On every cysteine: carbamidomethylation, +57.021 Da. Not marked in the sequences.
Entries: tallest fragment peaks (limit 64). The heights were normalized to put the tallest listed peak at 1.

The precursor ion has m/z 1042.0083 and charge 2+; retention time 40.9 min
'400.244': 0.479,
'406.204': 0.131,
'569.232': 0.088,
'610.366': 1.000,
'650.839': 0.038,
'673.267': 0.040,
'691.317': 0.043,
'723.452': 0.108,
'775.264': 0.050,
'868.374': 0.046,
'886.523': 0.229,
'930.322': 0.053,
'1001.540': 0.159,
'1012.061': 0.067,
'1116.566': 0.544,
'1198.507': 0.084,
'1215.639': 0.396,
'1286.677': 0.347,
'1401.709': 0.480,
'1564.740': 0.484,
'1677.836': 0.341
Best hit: IYELM[+31.9898]DAVDDYIPIPQR
Confidence: 0.90
Modified residues: dioxidation on M5 | Molecular formula: C93H143N21O31S | Precursor mass error: +2.0 ppm | Explained intensity: 84% | Measured neutral mass: 2082.002 Da | Residues the ladder does not order: I1-E3, P13-R17
Peak identities: 610.366 [y5], 723.452 [y6], 886.523 [y7], 1001.540 [y8], 1116.566 [y9], 1215.639 [y10], 1286.677 [y11], 1401.709 [y12], 1564.740 [y13], 1677.836 [y14], 406.204 [b3], 868.374 [b7], 569.232 [internal YELM[+31.9898]]

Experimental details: Material from Arabidopsis thaliana was analysed. Recorded for this sample: strain: Col-0; time: 2.5 weeks growth; medium: soil, 16 hour photoperiod. Peptides were generated by digestion with trypsin. The experiment used Q Exactive as its mass spectrometer.